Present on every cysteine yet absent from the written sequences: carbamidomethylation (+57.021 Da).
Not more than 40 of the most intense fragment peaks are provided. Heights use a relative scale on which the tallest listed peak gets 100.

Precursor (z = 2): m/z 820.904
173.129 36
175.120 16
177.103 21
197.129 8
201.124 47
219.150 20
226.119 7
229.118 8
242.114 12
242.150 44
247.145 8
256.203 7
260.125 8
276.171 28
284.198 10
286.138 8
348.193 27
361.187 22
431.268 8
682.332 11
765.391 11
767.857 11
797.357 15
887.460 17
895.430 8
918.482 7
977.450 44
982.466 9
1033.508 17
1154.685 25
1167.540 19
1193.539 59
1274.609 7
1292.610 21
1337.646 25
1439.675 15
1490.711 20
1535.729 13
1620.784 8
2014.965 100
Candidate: TVFVCDEDATLELK via the M+1 peak (moderate, 80%)
Neutral mass: 1639.793 Da (M+1 peak)
Fragment ions: y8 = 918.48, y9 = 1033.51, y10 = 1193.54, y11 = 1292.61, y12 = 1439.68, b2 = 201.12, b3 = 348.19, a2 = 173.13

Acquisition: The sample material stems from Mus musculus. Experimental condition: strain: NOD; material: pancreatic islets. The digestion used trypsin. Mass spectrometer used: timsTOF. The peak lists were processed by MaxQuant, which moves fragments of known charge to their 1+ m/z.